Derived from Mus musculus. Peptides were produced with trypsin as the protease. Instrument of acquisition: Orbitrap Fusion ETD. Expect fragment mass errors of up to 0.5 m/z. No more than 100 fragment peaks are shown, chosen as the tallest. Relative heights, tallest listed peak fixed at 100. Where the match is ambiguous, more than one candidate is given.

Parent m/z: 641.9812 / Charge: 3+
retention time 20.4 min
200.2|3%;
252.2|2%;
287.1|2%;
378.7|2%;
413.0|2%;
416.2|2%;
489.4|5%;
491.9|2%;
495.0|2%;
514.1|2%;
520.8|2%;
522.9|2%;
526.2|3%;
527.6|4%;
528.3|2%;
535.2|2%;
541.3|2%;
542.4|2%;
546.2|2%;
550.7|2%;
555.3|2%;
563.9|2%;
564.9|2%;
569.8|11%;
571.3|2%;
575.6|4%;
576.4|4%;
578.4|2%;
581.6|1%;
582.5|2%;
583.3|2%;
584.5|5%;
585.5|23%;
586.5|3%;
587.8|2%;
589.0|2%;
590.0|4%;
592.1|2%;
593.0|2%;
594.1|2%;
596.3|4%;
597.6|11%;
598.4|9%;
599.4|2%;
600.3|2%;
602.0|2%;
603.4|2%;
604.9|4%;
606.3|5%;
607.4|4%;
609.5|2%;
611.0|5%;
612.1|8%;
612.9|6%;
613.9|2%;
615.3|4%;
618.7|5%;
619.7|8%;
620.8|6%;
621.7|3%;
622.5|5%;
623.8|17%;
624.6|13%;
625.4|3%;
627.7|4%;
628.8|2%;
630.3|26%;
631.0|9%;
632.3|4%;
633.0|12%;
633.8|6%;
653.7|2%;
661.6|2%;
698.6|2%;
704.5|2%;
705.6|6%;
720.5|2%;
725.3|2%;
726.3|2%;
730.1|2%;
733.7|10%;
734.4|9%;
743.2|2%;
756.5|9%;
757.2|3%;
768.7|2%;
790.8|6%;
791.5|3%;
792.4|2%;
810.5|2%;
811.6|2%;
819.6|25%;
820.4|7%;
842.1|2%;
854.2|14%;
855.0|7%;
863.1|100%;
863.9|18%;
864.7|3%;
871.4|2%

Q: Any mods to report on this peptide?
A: No modification to report.

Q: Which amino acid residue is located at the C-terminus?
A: Arginine (R)

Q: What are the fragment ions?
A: {"871.4": "y8", "597.6": "y11^2+ +PLL", "733.7": "y14^2+ +GSQ", "819.6": "y16^2+ +GN", "863.1": "y17^2+ +S", "200.2": "b2 +AQ", "287.1": "b3 +S", "633.0": "b13-18^2+"}

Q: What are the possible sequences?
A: AQSGNGSQPLLQTAHDSGR (99%)

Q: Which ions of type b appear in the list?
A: b2 and b3.

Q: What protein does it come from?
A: Protein sprouty homolog 2 (Spry2, Q9QXV8), residues 5 to 23.

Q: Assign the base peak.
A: Peak m/z 863.1 -> y17^2+: the last 17 residues (SGNGSQPLLQTAHDSGR), charge 2+.